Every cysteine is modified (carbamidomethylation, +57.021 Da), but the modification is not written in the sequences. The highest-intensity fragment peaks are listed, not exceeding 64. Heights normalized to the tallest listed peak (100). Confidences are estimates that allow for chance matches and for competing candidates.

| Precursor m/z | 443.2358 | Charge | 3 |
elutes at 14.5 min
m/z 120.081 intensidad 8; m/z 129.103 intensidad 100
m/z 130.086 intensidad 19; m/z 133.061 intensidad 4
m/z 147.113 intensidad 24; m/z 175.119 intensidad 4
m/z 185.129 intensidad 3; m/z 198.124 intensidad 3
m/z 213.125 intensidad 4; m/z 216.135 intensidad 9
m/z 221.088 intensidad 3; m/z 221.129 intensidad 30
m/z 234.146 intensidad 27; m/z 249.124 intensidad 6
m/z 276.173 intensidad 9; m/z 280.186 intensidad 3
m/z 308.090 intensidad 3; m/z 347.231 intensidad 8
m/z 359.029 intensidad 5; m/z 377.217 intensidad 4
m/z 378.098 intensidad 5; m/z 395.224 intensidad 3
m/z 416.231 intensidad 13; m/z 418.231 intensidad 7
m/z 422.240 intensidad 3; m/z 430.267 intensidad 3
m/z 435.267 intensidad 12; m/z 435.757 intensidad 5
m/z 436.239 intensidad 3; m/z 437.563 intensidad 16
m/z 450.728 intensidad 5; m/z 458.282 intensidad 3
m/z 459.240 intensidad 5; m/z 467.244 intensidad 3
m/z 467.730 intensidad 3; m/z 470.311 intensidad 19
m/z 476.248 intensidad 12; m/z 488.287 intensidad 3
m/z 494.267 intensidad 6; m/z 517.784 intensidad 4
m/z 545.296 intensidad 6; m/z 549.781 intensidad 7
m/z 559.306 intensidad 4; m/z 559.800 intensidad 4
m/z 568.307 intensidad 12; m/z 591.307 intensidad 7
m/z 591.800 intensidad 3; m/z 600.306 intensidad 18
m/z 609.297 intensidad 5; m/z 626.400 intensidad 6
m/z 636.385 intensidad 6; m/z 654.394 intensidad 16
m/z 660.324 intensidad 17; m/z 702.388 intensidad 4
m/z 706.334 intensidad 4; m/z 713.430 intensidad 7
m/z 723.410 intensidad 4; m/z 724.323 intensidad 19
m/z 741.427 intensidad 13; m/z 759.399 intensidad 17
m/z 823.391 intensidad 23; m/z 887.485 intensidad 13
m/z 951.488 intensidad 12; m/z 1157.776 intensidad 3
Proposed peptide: KTFKVDDM(+15.99)LSK (confident, 99%)
Chemical formula: C58H98N14O19S; Calculated mass: 1326.6853 Da; Precursor error: +0.2 ppm; Bonds covered: 10 of 10; Measured neutral mass: 1326.686 Da; Residues the ladder does not order: none
Fragment annotation:
* 129.103 = y1-H2O
* 234.146 = y2
* 147.113 = y1
* 823.391 = y7
* 130.086 = y1-NH3
* 724.323 = y6
* 600.306 = y10^2+
* 660.324 = y6-CH4SO
* 437.563 = precursor-NH3^3+
* 887.485 = y8-CH4SO
* 951.488 = y8
* 476.248 = y8^2+
* 568.307 = y10-CH4SO^2+
* 216.135 = y2-H2O
* 120.081 = imm F
* 347.231 = y3
* 549.781 = y9^2+
* 494.267 = y4
* 545.296 = y5-CH4SO
* 609.297 = y5
* 378.098 = DDM(+15.99) internal
* 517.784 = y9-CH4SO^2+
* 377.217 = b3
* 213.125 = b2-NH3
* 702.388 = b6-NH3
* 467.730 = y8-NH3^2+
* 430.267 = y4-CH4SO
* 488.287 = b4-NH3
* 467.244 = y8-H2O^2+

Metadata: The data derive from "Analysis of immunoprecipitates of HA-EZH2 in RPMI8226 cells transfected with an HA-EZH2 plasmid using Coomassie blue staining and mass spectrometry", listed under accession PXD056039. This sample is of Homo sapiens origin. Conditions of this sample: strain: RPMI8226; material: myeloma cell line immunoprecipitate; genotype: transfected with HA-EZH2 plasmid; treatment: anti-HA immunoprecipitation (bait HA-EZH2); extract: anti-HA immunoprecipitate, SDS-PAGE gel band, trypsin digest. Protease: trypsin. Acquired on LTQ Orbitrap with HCD.